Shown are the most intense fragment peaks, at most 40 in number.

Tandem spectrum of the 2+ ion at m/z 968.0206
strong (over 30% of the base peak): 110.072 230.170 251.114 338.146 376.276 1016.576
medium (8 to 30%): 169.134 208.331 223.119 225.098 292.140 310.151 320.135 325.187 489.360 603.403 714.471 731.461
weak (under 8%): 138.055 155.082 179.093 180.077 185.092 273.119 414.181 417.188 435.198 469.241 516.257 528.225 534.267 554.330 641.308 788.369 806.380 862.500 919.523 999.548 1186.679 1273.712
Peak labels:
* 376.28 = y1
* 489.36 = y2
* 603.40 = y3
* 731.46 = y4
* 862.50 = y5
* 919.52 = y6
* 1016.58 = y7
* 1186.68 = y9
* 1273.71 = y10
* 251.11 = b2
* 338.15 = b3
* 435.20 = b4
* 534.27 = b5
* 806.38 = b8
* 999.55 = y7-NH3
* 320.14 = b3-H2O
* 417.19 = b4-H2O
* 516.26 = b5-H2O
* 788.37 = b8-H2O
* 223.12 = a2
* 310.15 = a3
* 155.08 = internal PG
* 185.09 = internal SP
* 225.10 = internal HS
* 273.12 = internal QSG
* 325.19 = internal PVQ
* 414.18 = internal PGMQ
* 469.24 = internal PVQSG
* 528.23 = internal PGMQN
* 641.31 = internal PGMQNL
* 110.07 = H immonium
* 230.17 = cleaved tag
First choice: [Acetyl]-AHSPVQSGLPGMQNLK[TMT6plex]
Confidence: 99%
Not ruled out: none
Modifications: acetylation on the N-terminus and a TMT 6/10/11-plex tag on K16
Calculated monoisotopic mass: 1934.0247 Da
Mass error: +1.0 ppm
Matched intensity: 89%
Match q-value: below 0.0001
Organism: Homo sapiens
Order not fixed by the main ion series: A1-H2

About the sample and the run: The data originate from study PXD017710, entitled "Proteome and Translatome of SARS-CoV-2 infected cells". The sample was sourced from Homo sapiens. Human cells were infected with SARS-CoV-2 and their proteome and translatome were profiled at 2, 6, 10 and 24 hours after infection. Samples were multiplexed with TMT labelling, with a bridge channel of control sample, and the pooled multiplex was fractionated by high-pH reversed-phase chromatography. Conditions of this sample: run type: fraction series; material: cells; fraction: 7. Proteins were cut into peptides with trypsin. These are HCD spectra acquired on Q Exactive HF.